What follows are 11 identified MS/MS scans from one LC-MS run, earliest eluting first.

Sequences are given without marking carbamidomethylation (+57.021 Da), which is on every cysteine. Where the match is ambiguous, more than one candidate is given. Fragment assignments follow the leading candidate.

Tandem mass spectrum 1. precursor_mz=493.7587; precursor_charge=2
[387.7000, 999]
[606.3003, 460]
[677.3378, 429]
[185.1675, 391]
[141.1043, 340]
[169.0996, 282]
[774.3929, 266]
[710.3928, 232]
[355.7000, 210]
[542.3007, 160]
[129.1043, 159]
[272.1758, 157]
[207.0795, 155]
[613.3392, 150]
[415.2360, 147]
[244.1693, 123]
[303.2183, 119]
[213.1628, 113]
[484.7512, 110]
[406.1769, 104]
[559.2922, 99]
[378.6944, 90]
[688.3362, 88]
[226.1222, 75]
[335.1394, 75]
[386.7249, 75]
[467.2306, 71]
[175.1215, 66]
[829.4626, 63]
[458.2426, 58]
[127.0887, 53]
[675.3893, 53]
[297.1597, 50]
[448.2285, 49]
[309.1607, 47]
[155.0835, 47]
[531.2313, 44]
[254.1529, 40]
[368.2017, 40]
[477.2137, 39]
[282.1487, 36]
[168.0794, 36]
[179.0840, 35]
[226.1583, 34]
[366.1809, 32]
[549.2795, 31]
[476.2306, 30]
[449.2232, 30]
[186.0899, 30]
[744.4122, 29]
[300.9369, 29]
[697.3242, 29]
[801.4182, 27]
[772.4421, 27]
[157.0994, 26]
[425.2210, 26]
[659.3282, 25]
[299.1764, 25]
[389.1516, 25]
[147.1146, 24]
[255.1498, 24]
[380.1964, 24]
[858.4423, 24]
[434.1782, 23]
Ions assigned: [(175.12, "y1 +R"), (272.18, "y2 +P"), (458.24, "y4 +GE"), (559.29, "y5 +T"), (688.34, "y6 +E"), (801.42, "y7 +I"), (858.44, "y8 +G"), (186.09, "b2 +QG"), (299.18, "b3 +I"), (255.15, "y2-17"), (168.08, "b2-18"), (282.15, "b3-17"), (697.32, "b7-18"), (484.75, "p-18(2+)")]
Peptide call: QGIETGEPR
Match confidence: very likely, 90%
Alternatives: none
Chemical formula: C40H67N13O16
Stretches of unproven order: G6-E7

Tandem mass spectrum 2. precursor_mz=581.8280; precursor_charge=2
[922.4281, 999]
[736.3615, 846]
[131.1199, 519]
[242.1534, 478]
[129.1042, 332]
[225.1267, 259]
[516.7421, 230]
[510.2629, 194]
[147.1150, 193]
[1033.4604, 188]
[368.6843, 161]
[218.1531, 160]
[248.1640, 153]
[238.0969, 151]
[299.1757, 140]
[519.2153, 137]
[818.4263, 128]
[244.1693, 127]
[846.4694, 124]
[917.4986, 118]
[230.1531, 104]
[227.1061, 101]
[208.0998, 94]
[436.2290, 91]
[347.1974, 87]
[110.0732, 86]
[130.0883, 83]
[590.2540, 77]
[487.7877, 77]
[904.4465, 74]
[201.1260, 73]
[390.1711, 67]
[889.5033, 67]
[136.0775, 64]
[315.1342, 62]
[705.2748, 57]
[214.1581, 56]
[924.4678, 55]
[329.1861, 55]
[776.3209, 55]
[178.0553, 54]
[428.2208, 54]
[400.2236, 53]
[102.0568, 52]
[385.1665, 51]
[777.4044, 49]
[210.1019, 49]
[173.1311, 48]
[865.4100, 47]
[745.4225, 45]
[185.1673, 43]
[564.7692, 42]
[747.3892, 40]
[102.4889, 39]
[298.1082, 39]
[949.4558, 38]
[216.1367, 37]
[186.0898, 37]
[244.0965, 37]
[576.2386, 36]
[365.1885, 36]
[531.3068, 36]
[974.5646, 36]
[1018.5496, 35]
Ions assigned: [(147.12, "y1 +K"), (745.42, "y6"), (846.47, "y7 +T"), (974.56, "y8 +K"), (487.79, "y8(2+)"), (531.31, "y9(2+) +S"), (129.10, "y1-18"), (130.09, "y1-17"), (299.18, "b3-18"), (400.22, "b4-18"), (102.06, "Imm-E")]
Peptide call: TSKTELDQLK
Match confidence: very likely, 90%
Alternatives: none
Chemical formula: C49H87N13O19
Stretches of unproven order: E5-L9

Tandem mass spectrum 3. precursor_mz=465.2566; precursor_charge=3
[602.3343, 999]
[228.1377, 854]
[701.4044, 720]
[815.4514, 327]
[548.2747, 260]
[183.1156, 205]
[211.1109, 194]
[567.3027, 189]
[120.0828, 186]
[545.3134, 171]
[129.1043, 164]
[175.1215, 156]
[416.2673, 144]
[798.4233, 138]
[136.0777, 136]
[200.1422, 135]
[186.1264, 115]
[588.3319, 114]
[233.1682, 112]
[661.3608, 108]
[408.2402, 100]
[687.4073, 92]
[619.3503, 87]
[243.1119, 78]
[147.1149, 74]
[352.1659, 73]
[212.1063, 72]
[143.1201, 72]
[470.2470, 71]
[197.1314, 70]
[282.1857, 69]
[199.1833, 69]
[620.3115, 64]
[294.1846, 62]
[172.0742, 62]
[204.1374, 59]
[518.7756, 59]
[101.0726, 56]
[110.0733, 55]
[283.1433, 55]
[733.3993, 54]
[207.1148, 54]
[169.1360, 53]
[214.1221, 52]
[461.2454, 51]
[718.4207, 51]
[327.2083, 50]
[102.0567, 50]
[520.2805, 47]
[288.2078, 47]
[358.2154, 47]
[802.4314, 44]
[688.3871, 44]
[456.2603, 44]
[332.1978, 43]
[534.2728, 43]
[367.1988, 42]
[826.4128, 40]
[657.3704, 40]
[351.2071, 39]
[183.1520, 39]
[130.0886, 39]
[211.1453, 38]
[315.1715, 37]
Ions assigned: [(175.12, "y1 +R"), (461.25, "y5"), (688.39, "y7 +IN"), (802.43, "y8 +N"), (470.25, "y9(2+) +H"), (518.78, "y10(2+) +P"), (567.30, "y11(2+) +P"), (358.22, "b3 +LFP"), (233.17, "a2"), (110.07, "Imm-H"), (120.08, "Imm-F")]
Peptide call: LFPPHNINGTAGR
Match confidence: very likely, 90%
Alternatives: none
Chemical formula: C62H96N20O17
Stretches of unproven order: L1-F2, I7-N8, G9-G12
Apparently also in the isolation window: AKYEQLLSEQGK (3+), giving y1 147.11, b2 200.14, y2 204.14, y3 332.20, y5 548.27, b5 620.31, y6 661.36, b6 733.40

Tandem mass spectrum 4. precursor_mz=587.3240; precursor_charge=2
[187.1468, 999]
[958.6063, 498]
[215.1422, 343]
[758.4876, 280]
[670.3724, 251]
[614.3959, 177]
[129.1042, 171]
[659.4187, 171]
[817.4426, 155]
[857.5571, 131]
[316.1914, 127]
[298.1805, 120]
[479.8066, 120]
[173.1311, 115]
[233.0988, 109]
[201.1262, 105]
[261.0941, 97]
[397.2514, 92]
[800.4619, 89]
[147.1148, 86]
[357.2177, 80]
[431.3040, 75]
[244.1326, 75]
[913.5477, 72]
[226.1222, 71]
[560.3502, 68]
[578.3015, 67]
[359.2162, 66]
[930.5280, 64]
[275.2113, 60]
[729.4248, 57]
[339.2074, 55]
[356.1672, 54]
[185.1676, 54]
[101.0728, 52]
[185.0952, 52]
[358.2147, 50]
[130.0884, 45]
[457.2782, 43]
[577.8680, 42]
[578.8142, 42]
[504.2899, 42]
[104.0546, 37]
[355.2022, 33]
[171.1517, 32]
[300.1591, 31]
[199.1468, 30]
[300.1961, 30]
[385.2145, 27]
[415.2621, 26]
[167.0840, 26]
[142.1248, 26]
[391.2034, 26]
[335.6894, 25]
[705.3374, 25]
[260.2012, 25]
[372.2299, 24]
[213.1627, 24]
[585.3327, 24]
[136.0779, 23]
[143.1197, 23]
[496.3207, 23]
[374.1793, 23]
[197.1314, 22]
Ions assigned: [(147.11, "y1 +K"), (260.20, "y2 +L"), (614.40, "y5 +PEK"), (729.42, "y6 +D"), (800.46, "y7 +A"), (913.55, "y8 +L"), (457.28, "y8(2+)"), (261.09, "b2 +EM"), (374.18, "b3 +L"), (129.10, "y1-18"), (130.09, "y1-17"), (356.17, "b3-18"), (233.10, "a2"), (104.05, "Imm-M")]
Peptide call: EMLADPEKLK
Match confidence: near certain, 99%
Alternatives: none
Chemical formula: C51H88N12O17S
Stretches of unproven order: E1-M2, P6-K8
Apparently also in the isolation window: TITVVVEGVKK (2+), giving b2 215.14, y2 275.21, b3 316.19, b4 415.26, y4 431.30, y5 560.35, y6 659.42, y7 758.49, y8 857.56, y9 958.61

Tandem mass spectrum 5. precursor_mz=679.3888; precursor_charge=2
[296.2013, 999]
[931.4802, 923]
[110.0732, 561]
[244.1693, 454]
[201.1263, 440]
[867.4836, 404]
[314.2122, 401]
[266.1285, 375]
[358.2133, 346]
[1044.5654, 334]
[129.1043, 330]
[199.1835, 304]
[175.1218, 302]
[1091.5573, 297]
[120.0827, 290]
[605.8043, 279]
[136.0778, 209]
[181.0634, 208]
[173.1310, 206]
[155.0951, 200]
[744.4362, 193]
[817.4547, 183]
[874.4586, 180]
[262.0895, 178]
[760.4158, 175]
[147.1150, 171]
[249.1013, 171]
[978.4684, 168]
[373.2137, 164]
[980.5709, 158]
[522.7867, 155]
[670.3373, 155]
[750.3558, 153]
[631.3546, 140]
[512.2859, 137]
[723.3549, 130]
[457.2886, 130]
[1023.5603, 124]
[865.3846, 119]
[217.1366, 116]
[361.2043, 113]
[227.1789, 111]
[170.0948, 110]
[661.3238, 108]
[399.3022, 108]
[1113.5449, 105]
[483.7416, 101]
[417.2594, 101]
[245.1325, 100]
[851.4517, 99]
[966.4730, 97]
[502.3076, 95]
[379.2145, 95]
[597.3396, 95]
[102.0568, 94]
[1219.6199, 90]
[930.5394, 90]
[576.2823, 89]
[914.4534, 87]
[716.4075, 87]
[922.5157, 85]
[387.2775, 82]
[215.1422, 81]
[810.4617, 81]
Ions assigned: [(147.12, "y1 +K"), (244.17, "y2 +P"), (358.21, "y3 +N"), (457.29, "y4 +V"), (760.42, "y7 +GM[Oxidation]V"), (874.46, "y8 +N"), (931.48, "y9 +G"), (1044.57, "y10 +I"), (522.79, "y10(2+)"), (201.13, "b2 +LS"), (314.21, "b3 +I"), (129.10, "y1-18"), (810.46, "y8-64"), (867.48, "y9-64"), (914.45, "y9-17"), (980.57, "y10-64"), (296.20, "b3-18"), (173.13, "a2")]
Peptide call: LSIIGNGM[Oxidation]VVNPK
Match confidence: near certain, 99%
Alternatives: none
Chemical formula: C59H104N16O18S
Stretches of unproven order: L1-S2, G7-V9
Apparently also in the isolation window: FPFDKFESANR (2+), giving y1 175.12, b2 245.13, y5 576.28, y6 723.35, y7 851.45, y8 966.47, y9 1113.54

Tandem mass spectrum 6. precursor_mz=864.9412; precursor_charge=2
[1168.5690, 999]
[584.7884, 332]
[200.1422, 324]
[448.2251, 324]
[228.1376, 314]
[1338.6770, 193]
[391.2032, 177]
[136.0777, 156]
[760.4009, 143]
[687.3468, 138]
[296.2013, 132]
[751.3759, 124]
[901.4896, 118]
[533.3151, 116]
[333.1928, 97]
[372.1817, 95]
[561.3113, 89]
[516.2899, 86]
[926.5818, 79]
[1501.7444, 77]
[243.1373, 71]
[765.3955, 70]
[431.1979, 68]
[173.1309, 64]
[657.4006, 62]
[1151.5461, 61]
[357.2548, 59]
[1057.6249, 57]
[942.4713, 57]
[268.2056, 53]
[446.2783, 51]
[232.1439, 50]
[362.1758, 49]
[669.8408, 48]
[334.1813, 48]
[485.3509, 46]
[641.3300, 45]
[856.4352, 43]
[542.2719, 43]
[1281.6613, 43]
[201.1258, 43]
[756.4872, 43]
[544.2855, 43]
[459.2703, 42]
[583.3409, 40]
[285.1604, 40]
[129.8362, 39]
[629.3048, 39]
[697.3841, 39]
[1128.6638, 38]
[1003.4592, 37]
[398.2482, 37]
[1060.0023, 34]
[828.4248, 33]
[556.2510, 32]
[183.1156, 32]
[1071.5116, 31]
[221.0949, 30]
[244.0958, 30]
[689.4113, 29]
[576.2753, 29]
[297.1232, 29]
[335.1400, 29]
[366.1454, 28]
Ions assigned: [(232.14, "y2 +GR"), (333.19, "y3 +T"), (446.28, "y4 +I"), (583.34, "y5 +H"), (697.38, "y6 +N"), (828.42, "y7 +M"), (942.47, "y8 +N"), (1071.51, "y9 +E"), (1168.57, "y10 +P"), (584.79, "y10(2+)"), (1281.66, "y11 +L"), (641.33, "y11(2+)"), (1338.68, "y12 +G"), (669.84, "y12(2+)"), (1501.74, "y13 +Y"), (751.38, "y13(2+)"), (228.14, "b2 +NL"), (391.20, "b3 +Y"), (448.23, "b4 +G"), (561.31, "b5 +L"), (1151.55, "y10-17"), (576.28, "y10-17(2+)"), (431.20, "b4-17"), (544.29, "b5-17"), (200.14, "a2"), (533.32, "a5"), (221.09, "int YG"), (244.10, "int EN"), (334.18, "int LYG"), (136.08, "Imm-Y")]
Peptide call: NLYGLPENMNHITGR
Match confidence: near certain, 99%
Alternatives: none
Chemical formula: C74H117N23O23S
Stretches of unproven order: N1-L2, G14-R15

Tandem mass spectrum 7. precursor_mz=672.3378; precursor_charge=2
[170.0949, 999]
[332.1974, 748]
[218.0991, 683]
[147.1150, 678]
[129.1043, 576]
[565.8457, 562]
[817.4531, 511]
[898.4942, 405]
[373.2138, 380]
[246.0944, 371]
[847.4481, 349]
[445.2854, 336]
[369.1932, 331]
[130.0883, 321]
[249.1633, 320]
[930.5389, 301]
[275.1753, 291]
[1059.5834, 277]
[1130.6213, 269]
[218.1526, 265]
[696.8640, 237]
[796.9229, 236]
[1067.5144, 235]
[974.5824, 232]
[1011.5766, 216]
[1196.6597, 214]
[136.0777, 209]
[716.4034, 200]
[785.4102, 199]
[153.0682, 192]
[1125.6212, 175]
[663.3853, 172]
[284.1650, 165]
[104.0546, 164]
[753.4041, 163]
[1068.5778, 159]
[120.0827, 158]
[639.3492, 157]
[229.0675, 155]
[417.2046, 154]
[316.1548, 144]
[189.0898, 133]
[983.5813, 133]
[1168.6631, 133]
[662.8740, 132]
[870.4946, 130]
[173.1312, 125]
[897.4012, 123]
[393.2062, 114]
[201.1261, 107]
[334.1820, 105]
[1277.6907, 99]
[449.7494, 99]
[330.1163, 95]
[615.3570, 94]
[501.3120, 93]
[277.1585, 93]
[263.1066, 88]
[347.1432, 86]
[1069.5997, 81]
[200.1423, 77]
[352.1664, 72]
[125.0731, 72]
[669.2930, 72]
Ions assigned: [(669.29, "y5"), (897.40, "y7 +ID"), (1067.51, "y9 +GI"), (277.16, "b2 +YI"), (334.18, "b3 +G"), (249.16, "a2"), (136.08, "Imm-Y")]
Peptide call: YIGIIDYDSER
Match confidence: very likely, 90%
Alternatives: none
Chemical formula: C60H90N14O21
Stretches of unproven order: Y1-I2, I5-D6, Y7-R11

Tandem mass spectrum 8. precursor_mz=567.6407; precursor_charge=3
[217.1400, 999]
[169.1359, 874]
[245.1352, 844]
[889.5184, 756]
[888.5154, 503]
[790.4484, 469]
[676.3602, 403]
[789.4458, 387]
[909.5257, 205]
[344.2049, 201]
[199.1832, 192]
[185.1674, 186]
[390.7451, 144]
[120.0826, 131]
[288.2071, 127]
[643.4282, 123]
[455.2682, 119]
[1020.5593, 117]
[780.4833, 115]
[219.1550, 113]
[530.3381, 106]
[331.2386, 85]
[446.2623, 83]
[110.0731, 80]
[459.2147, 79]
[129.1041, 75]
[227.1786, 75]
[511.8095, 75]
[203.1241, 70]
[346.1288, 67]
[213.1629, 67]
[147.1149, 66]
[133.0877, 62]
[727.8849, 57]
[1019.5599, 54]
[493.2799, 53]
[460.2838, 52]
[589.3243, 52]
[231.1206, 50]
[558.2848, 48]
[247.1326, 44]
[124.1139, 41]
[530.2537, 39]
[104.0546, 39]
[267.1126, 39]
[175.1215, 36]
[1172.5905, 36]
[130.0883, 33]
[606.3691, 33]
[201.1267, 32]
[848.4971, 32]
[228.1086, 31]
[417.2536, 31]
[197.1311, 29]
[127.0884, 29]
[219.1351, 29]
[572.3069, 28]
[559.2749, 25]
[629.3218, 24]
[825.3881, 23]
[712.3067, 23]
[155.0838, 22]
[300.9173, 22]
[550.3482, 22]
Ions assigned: [(147.11, "y1 +K"), (712.31, "y6"), (825.39, "y7 +L"), (1172.59, "y10 +PIH"), (727.88, "y13(2+) +GPK"), (129.10, "y1-18"), (130.09, "y1-17"), (219.16, "a2"), (104.05, "Imm-M"), (110.07, "Imm-H"), (120.08, "Imm-F")]
Peptide call: FVGPKPIHLDMFGDK
Match confidence: very likely, 90%
Alternatives: none
Chemical formula: C80H121N19O20S
Stretches of unproven order: F1-V2, G3-K5, P6-H8, D10-D14
Apparently also in the isolation window: LIEHLLEIR (2+), giving y1 175.12, b2 227.18, y2 288.21, y3 417.25, b4 493.28, y4 530.34, b5 606.37, y6 780.48, b7 848.50, y7 909.53

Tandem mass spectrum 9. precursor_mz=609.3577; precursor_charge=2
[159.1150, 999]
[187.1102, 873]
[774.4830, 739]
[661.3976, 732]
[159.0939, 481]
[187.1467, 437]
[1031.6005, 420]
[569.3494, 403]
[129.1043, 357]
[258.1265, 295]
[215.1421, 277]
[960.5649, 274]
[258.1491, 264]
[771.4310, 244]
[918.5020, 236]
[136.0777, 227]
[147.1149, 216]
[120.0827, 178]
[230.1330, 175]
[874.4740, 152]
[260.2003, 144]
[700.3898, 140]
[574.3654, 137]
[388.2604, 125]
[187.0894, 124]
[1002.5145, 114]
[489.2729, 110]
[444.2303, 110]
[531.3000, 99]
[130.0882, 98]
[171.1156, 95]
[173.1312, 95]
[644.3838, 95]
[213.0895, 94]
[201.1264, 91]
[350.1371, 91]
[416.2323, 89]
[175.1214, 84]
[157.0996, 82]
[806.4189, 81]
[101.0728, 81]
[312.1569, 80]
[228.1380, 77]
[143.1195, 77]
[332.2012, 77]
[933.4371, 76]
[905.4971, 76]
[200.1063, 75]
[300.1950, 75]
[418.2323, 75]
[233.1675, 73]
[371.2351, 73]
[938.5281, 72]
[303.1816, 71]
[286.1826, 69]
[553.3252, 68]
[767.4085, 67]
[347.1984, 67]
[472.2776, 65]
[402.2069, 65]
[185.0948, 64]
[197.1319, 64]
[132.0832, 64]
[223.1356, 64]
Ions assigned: [(147.11, "y1 +K"), (260.20, "y2 +L"), (388.26, "y3 +Q"), (574.37, "y5 +SV"), (661.40, "y6 +S"), (774.48, "y7 +L"), (960.56, "y8 +W"), (1031.60, "y9 +A"), (187.11, "b2 +SV"), (258.15, "b3 +A"), (444.23, "b4 +W"), (129.10, "y1-18"), (130.09, "y1-17"), (371.24, "y3-17"), (472.28, "y8-17(2+)"), (159.12, "a2"), (416.23, "a4"), (143.12, "int VA-28"), (171.12, "int VA"), (173.13, "int LS-28"), (201.13, "int LS"), (228.14, "int VQ"), (230.13, "int AW-28"), (258.13, "int AW"), (402.21, "int SSVQ"), (101.07, "Imm-Q"), (159.09, "Imm-W")]
Peptide call: SVAWLSSVQLK
Match confidence: near certain, 99%
Alternatives: none
Chemical formula: C56H92N14O16
Stretches of unproven order: S1-V2, S7-V8

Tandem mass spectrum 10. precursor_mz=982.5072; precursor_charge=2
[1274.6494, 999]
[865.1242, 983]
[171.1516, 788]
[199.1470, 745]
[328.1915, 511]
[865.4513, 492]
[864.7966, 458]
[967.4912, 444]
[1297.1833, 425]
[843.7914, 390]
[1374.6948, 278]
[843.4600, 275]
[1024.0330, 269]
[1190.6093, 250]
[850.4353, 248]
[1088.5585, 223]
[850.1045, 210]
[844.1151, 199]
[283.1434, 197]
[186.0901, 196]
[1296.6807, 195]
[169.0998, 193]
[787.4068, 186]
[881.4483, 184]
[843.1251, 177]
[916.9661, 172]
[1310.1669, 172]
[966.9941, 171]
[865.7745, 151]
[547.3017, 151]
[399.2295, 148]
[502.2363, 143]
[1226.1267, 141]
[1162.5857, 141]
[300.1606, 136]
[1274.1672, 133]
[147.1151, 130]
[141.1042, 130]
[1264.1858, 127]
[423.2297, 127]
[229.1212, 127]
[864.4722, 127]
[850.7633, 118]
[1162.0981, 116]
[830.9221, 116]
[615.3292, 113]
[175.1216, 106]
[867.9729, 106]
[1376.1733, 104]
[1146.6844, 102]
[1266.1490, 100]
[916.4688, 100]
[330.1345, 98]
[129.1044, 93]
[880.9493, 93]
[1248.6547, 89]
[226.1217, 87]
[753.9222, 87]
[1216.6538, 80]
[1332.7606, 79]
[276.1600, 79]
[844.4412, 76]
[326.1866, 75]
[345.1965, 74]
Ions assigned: [(147.12, "y1 +K"), (276.16, "y2 +E"), (423.23, "y3 +F"), (330.13, "b3 +DDV"), (916.47, "y16-17(2+)"), (916.97, "y16-17(2+) iso1")]
Peptide call: DDVESSWSGVRPLIFEK
Match confidence: very likely, 90%
Alternatives: none
Chemical formula: C88H134N22O29
Stretches of unproven order: D1-V3, E4-I14

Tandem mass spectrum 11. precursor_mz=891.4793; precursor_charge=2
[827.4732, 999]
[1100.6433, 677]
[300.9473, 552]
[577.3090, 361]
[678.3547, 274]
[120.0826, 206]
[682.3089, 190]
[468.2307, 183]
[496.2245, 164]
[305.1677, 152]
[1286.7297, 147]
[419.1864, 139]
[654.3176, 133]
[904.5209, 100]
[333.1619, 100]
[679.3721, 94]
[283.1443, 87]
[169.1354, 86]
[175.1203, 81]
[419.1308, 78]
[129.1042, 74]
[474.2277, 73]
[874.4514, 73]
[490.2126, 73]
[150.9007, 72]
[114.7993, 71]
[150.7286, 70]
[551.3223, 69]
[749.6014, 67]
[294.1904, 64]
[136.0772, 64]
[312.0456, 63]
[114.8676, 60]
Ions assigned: [(294.19, "y2 +FK"), (577.31, "y5 +PAD"), (678.35, "y6 +T"), (904.52, "y8 +LI"), (1100.64, "y10 +PV"), (1286.73, "y11 +W"), (333.16, "b4"), (496.22, "b5 +Y"), (682.31, "b6 +W"), (129.10, "y1-18"), (468.23, "a5"), (120.08, "Imm-F"), (136.08, "Imm-Y")]
Peptide call: GGAFYWPVLITPADFK
Match confidence: very likely, 90%
Alternatives: none
Chemical formula: C89H124N18O21
Stretches of unproven order: G1-F4, P7-V8, P12-D14, F15-K16

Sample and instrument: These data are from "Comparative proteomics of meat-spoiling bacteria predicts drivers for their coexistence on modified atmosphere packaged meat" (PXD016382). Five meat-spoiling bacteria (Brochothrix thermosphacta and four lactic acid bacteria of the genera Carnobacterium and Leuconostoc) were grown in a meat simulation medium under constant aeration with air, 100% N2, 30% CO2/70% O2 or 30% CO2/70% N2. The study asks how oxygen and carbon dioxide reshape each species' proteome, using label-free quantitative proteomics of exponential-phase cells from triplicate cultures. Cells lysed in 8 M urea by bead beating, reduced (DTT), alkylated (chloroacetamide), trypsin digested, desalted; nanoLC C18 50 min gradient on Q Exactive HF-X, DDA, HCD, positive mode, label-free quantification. Recorded for this sample: material: bacterial cells; medium: meat simulation medium; time: exponential growth phase. Digestion of the proteins employed trypsin. The instrument in this experiment was Q Exactive HF-X; ions were fragmented by HCD.